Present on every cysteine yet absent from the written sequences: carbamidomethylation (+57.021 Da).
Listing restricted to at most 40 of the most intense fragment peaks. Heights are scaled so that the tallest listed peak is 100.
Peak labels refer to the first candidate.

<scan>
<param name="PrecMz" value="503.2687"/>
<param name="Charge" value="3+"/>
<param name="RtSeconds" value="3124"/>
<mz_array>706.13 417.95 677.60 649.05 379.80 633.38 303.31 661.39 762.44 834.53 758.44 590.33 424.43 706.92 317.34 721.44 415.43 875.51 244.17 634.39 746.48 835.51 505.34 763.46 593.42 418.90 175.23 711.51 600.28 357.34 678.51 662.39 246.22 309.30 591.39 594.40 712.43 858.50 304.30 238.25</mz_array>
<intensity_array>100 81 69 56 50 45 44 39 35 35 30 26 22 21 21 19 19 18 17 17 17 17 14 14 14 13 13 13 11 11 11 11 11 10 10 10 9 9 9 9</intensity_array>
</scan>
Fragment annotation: y1 +R 175.23 | y2 +K 303.31 | y4^2 +GD 238.25 | y5 +D 590.33 | y6 +A 661.39 | y7 +T 762.44 | y8 +I 875.51 | y11^2 +PVQ 600.28 | y12^2 +P 649.05 | y13^2 +G 677.60 | y14^2 +G 706.13 | b4 309.30 | b6 +PV 505.34 | b7 +Q 633.38 | b7^2 317.34 | b8 +I 746.48 | b9^2 +T 424.43 | y8-NH3 858.50 | b9-H2O^2 415.43 | y5 M+1 591.39 | b7 M+1 634.39 | y6 M+1 662.39 | y7 M+1 763.46
ID: PGGPPVQITADGDKR
Match probability: 99%
Could also be: none
Calculated mass: 1506.7791 Da
Precursor error: +3.5 ppm
Bond coverage: 12 of 14
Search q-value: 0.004
From protein: Uncharacterized protein (Bd2573, Q6MK40)
Position in protein: 91-105
Organism: Bdellovibrio bacteriovorus
Order not fixed by the main ion series: P5-V6, G12-D13

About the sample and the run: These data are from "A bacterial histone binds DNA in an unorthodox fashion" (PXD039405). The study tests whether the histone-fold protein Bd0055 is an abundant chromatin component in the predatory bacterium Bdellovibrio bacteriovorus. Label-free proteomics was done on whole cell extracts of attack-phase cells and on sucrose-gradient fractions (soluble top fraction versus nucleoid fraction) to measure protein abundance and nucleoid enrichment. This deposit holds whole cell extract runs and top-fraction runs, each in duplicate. Sample conditions: organism: Bdellovibrio bacteriovorus; material: cells; extract: sucrose gradient top fraction (soluble cytosolic proteins); method: LTQ Orbitrap Velos, CID, 120 min stepped gradient. The digestion used trypsin. Fragmented by CID. Fragment m/z values are accurate only to about 0.5.